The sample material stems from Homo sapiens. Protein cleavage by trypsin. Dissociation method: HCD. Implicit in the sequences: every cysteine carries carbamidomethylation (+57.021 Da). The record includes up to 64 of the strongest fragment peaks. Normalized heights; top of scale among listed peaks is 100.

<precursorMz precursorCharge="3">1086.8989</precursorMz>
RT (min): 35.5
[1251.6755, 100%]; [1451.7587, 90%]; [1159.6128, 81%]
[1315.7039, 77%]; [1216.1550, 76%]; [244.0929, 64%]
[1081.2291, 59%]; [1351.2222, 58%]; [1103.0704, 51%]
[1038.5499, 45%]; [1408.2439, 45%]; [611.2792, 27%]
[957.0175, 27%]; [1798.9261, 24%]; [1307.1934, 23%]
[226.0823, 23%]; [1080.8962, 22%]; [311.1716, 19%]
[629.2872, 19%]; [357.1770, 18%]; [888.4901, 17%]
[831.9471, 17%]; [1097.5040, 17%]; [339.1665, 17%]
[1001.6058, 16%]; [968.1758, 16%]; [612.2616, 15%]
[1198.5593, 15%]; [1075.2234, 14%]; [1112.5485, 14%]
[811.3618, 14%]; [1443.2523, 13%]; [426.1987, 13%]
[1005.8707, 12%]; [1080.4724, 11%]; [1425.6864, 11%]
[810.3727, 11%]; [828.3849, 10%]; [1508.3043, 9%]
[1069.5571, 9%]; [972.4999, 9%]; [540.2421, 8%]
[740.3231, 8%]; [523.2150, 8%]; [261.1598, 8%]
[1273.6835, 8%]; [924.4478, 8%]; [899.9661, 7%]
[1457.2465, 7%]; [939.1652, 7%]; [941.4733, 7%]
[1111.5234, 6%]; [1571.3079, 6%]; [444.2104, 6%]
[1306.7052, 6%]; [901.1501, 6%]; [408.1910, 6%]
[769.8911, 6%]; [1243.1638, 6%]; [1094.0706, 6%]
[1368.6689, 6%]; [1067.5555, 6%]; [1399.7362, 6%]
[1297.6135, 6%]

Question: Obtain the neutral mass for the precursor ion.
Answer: (m/z − 1.00728) × 3 = 3257.675 Da.

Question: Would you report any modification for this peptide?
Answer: No, none to report.

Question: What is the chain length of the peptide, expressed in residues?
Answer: Its length is 27 residues.

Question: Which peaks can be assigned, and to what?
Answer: 831.9471 -> y13++; 888.4901 -> y14++ +L; 957.0175 -> y15++ +H; 1038.5499 -> y16++ +Y; 1103.0704 -> y17++ +E; 1159.6128 -> y18++ +L; 1216.1550 -> y19++ +L; 1251.6755 -> y20++ +A; 1315.7039 -> y21++ +Q; 1351.2222 -> y22++ +A; 1408.2439 -> y23++ +N; 1451.7587 -> y24++ +S; 968.1758 -> y24+++; 1508.3043 -> y25++ +I; 1005.8707 -> y25+++; 244.0929 -> b2 +EN; 357.1770 -> b3 +I; 444.2104 -> b4 +S; 629.2872 -> b6 +NA; 828.3849 -> b8 +QA; 941.4733 -> b9 +L; 1094.0706 -> y17-H2O++; 1243.1638 -> y20-NH3++; 1306.7052 -> y21-H2O++; 1307.1934 -> y21-NH3++; 1399.7362 -> y23-NH3++; 1443.2523 -> y24-NH3++; 226.0823 -> b2-H2O; 339.1665 -> b3-H2O; 426.1987 -> b4-H2O; 540.2421 -> b5-H2O; 611.2792 -> b6-H2O; 612.2616 -> b6-NH3; 740.3231 -> b7-NH3; 810.3727 -> b8-H2O; 811.3618 -> b8-NH3; 924.4478 -> b9-NH3; 1080.8962 -> prec-H2O+++; 1081.2291 -> prec-NH3+++

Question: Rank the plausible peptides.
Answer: ENISNAQALLEYHLSYLQEVEQLRLER [99%]